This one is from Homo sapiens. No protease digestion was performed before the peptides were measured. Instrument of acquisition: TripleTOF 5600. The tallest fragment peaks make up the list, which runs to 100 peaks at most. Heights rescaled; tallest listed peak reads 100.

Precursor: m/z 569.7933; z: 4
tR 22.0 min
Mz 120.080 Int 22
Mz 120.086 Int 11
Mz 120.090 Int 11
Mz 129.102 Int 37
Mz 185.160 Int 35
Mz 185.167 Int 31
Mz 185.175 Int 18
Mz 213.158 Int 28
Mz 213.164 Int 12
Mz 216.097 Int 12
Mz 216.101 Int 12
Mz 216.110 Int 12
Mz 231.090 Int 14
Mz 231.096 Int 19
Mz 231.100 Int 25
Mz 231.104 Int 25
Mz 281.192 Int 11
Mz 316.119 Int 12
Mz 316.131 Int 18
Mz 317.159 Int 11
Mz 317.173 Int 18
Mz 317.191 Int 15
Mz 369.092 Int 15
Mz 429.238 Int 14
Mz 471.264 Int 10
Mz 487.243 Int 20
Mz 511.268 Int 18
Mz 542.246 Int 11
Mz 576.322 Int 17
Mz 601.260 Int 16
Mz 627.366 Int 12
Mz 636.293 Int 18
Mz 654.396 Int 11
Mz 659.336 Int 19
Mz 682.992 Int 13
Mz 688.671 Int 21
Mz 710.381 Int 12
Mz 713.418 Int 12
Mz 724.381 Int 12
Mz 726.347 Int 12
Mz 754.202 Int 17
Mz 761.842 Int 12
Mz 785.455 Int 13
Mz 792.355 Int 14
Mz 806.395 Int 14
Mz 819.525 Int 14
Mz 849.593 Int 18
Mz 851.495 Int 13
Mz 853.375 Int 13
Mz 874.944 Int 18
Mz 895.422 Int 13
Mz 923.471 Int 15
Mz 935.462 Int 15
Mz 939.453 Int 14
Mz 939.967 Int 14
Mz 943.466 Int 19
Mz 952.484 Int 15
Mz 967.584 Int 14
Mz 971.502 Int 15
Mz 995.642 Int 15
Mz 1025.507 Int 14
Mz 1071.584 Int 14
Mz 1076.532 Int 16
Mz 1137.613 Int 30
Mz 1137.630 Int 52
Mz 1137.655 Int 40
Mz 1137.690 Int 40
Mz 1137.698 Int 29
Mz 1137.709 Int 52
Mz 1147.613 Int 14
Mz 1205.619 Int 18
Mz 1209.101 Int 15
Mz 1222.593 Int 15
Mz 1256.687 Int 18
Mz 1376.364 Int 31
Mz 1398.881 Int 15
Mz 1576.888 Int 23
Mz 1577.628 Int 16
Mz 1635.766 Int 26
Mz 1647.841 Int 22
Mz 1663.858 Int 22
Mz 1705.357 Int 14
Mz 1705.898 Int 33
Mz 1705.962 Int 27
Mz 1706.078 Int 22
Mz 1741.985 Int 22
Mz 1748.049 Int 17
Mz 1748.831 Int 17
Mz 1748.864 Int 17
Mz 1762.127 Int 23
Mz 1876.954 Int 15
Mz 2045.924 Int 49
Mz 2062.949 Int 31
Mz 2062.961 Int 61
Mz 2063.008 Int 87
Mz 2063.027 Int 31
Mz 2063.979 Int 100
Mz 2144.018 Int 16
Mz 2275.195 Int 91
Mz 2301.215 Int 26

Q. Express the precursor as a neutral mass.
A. Result 2275.144 Da; calc: (m/z − 1.00728) × 4.

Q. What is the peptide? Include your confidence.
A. VIWELLNHAQEHFGKDKPD (99%)

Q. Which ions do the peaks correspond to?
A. 231.096 y2 +PD, 659.336 y6, 806.395 y7 +F, 943.466 y8 +H, 636.293 y11 2+ +AQE, 761.842 y13 2+ +NH, 1635.766 y14 +L, 1748.864 y15 +L, 874.944 y15 2+, 939.453 y16 2+ +E, 2063.979 y17 +W, 688.671 y17 3+, 726.347 y18 3+ +I, 213.158 b2 +VI, 185.167 a2, 120.080 imm(F)

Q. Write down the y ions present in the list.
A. y2, y6, y7, y8, y11, y13, y14, y15, y16, y17 and y18.

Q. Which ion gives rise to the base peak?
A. mz=2063.979; ion=y17; description=the last 17 residues (WELLNHAQEHFGKDKPD), charge 1+

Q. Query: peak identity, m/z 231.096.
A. The peak at m/z 231.096 is assigned to y2, which represents the last 2 residues (PD), charge 1+.